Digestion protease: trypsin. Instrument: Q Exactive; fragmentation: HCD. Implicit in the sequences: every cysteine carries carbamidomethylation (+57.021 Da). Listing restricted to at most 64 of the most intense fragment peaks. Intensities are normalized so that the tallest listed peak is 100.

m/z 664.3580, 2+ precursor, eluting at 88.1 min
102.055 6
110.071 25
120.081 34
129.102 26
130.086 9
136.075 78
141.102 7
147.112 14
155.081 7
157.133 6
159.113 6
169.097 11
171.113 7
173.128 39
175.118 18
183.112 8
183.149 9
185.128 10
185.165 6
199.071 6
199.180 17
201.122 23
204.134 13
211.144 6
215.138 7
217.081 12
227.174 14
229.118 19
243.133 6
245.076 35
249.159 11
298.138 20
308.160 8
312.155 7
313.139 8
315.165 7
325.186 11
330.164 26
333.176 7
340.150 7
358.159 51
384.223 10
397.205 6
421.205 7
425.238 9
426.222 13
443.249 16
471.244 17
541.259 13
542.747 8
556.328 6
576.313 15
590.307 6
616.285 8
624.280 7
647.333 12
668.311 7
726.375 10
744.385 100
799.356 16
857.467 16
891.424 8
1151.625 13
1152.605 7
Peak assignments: 147.112 = y1, 204.134 = y2, 333.176 = y3, 590.307 = y6, 647.333 = y7, 744.385 = y8, 857.467 = y9, 229.118 = b2, 358.159 = b3, 471.244 = b4, 129.102 = y1-H2O, 130.086 = y1-NH3, 315.165 = y3-H2O, 726.375 = y8-H2O, 340.150 = b3-H2O, 201.122 = a2, 330.164 = a3, 443.249 = a4, 541.259 = int(PGSGLE), 102.055 = immonium E
Match: LN[+0.9840]ELLPGSGLEGK
Probability: 99%
PTMs: deamidation on N2
Molecular formula: C58H98N14O21
Theoretical neutral mass: 1326.7031 Da
Bond coverage: 9 of 12
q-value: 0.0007
Precursor neutral mass: 1326.701 Da